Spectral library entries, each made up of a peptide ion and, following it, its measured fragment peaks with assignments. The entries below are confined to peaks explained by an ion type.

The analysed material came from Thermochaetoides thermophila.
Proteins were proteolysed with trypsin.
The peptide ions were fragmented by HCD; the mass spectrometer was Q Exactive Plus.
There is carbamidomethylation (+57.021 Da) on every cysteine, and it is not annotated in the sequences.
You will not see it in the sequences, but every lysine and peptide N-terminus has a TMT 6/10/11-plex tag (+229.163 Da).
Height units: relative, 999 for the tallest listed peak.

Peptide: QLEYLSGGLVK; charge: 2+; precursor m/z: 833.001
mz=136.075 int=77 imm Y
mz=230.170 int=999 intact tag
mz=330.233 int=253 a1+
mz=358.228 int=846 b1+
mz=376.275 int=926 y1+
mz=443.317 int=137 a2+
mz=471.312 int=459 b2+
mz=475.343 int=324 y2+
mz=572.360 int=123 a3+
mz=588.427 int=113 y3+
mz=600.355 int=870 b3+
mz=645.449 int=170 y4+
mz=702.471 int=488 y5+
mz=735.423 int=158 a4+
mz=763.418 int=702 b4+
mz=789.502 int=912 y6+
mz=823.997 int=259 precursor-H2O++
mz=824.494 int=393 precursor-NH3++
mz=876.501 int=574 b5+
mz=902.586 int=516 y7+
mz=963.534 int=290 b6+
mz=1020.557 int=103 b7+
mz=1065.649 int=545 y8+
mz=1077.576 int=288 b8+
mz=1162.662 int=98 a9+
mz=1176.677 int=63 y9-H2O+
mz=1190.661 int=318 b9+
mz=1194.693 int=376 y9+
mz=1289.729 int=270 b10+
mz=1307.774 int=423 y10+
Reliability: secure, 99%

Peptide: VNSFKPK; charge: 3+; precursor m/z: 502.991
mz=120.081 int=71 imm F
mz=230.170 int=999 intact tag
mz=301.243 int=151 a1+
mz=329.238 int=181 b1+
mz=376.275 int=343 y1+
mz=415.797 int=80 y3++
mz=443.281 int=113 b2+
mz=473.328 int=744 y2+
mz=489.329 int=79 y4++
mz=497.318 int=147 precursor-NH3+++
mz=517.823 int=423 b5++
mz=530.313 int=85 b3+
mz=532.847 int=156 y5++
mz=589.869 int=577 y6++
Reliability: secure, 99%

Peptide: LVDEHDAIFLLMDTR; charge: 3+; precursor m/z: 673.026
mz=110.071 int=195 imm H
mz=120.080 int=25 imm F
mz=158.092 int=12 y1-NH3+
mz=175.118 int=41 y1+
mz=230.169 int=27 intact tag
mz=233.164 int=18 int(IF-CO)
mz=249.098 int=17 int(EH-H2O)
mz=253.092 int=34 int(HD)
mz=259.139 int=21 y2-NH3+
mz=261.159 int=28 int(IF)
mz=267.108 int=29 int(EH)
mz=276.166 int=447 y2+
mz=343.253 int=24 b1+
mz=364.124 int=22 int(DEH-H2O)
mz=374.166 int=15 y3-NH3+
mz=374.242 int=20 int(IFL)
mz=382.134 int=34 int(DEH)
mz=391.192 int=24 y3+
mz=403.224 int=13 b5-H2O++
mz=412.228 int=153 b5++
mz=442.321 int=23 b2+
mz=453.172 int=26 int(EHDA)
mz=460.736 int=39 b6-H2O++
mz=469.741 int=999 b6++
mz=496.256 int=23 b7-H2O++
mz=505.260 int=687 b7++
mz=522.233 int=64 y4+
mz=557.348 int=299 b3+
mz=561.802 int=166 b8++
mz=618.290 int=13 y5-NH3+
mz=635.319 int=167 y5+
mz=658.396 int=54 a4+
mz=686.391 int=349 b4+
mz=691.879 int=18 b10++
mz=748.401 int=198 y6+
mz=823.452 int=17 b5+
mz=878.441 int=12 y7-NH3+
mz=895.469 int=431 y7+
mz=938.477 int=29 b6+
mz=1008.553 int=151 y8+
mz=1079.590 int=121 y9+
mz=1122.597 int=15 b8+
mz=1194.617 int=98 y10+
Reliability: secure, 99%

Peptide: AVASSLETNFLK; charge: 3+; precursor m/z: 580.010
mz=102.055 int=50 imm E
mz=120.080 int=191 imm F
mz=216.097 int=73 int(TN)
mz=230.170 int=197 intact tag
mz=376.275 int=999 y1+
mz=400.274 int=81 b2+
mz=471.312 int=93 b3+
mz=489.359 int=655 y2+
mz=558.344 int=144 b4+
mz=627.365 int=313 b5-H2O+
mz=636.427 int=303 y3+
mz=645.375 int=551 b5+
mz=733.444 int=155 y4-NH3+
mz=740.449 int=119 b6-H2O+
mz=750.470 int=166 y4+
mz=758.460 int=339 b6+
mz=834.491 int=63 y5-NH3+
mz=851.518 int=114 y5+
mz=887.502 int=294 b7+
mz=963.534 int=55 y6-NH3+
mz=970.539 int=69 b8-H2O+
mz=988.557 int=120 b8+
mz=1102.590 int=59 b9+
Reliability: secure, 99%

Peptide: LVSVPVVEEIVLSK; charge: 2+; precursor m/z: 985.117
mz=197.127 int=35 int(VP)
mz=230.169 int=325 intact tag
mz=296.195 int=36 int(VPV)
mz=315.259 int=120 a1+
mz=343.253 int=321 b1+
mz=376.274 int=193 y1+
mz=414.327 int=54 a2+
mz=425.239 int=39 int(PVVE)
mz=442.321 int=269 b2+
mz=463.306 int=246 y2+
mz=511.342 int=113 b3-H2O+
mz=529.353 int=682 b3+
mz=554.281 int=81 int(PVVEE)
mz=576.390 int=219 y3+
mz=600.426 int=213 a4+
mz=610.411 int=256 b4-H2O+
mz=628.421 int=664 b4+
mz=667.364 int=66 int(PVVEEI)
mz=675.457 int=168 y4+
mz=788.543 int=86 y5+
mz=824.542 int=111 b6+
mz=917.584 int=90 y6+
mz=923.615 int=108 b7+
mz=976.117 int=86 precursor-H2O++
mz=1046.627 int=115 y7+
mz=1052.655 int=72 b8+
mz=1145.694 int=113 y8+
mz=1181.693 int=122 b9+
mz=1294.784 int=80 b10+
mz=1341.815 int=999 y10+
mz=1393.838 int=93 b11+
mz=1440.884 int=58 y11+
mz=1506.931 int=57 b12+
mz=1527.917 int=142 y12+
mz=1626.986 int=71 y13+
Reliability: secure, 99%

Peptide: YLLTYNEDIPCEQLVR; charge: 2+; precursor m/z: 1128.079
mz=175.118 int=238 y1+
mz=230.170 int=619 intact tag
mz=258.089 int=61 int(PC)
mz=365.238 int=265 a1+
mz=387.131 int=95 int(PCE)
mz=393.232 int=769 b1+
mz=472.201 int=54 int(NEDI)
mz=478.322 int=132 a2+
mz=506.316 int=772 b2+
mz=515.190 int=126 int(PCEQ)
mz=515.327 int=106 y4+
mz=591.405 int=97 a3+
mz=619.399 int=596 b3+
mz=628.275 int=85 int(PCEQL)
mz=644.366 int=72 y5+
mz=702.436 int=58 b4-H2O+
mz=720.446 int=426 b4+
mz=865.502 int=80 b5-H2O+
mz=883.511 int=128 b5+
mz=884.428 int=89 y7-NH3+
mz=901.454 int=699 y7+
mz=997.553 int=128 b6+
mz=1014.536 int=999 y8+
mz=1119.066 int=92 precursor-H2O++
mz=1119.571 int=370 precursor-NH3++
mz=1240.602 int=62 y10-H2O+
mz=1241.619 int=714 b8+
mz=1258.608 int=114 y10+
mz=1354.707 int=329 b9+
mz=1372.656 int=207 y11+
mz=1535.708 int=264 y12+
mz=1636.760 int=308 y13+
mz=1740.835 int=54 b12+
mz=1749.845 int=244 y14+
mz=1862.921 int=139 y15+
Reliability: secure, 99%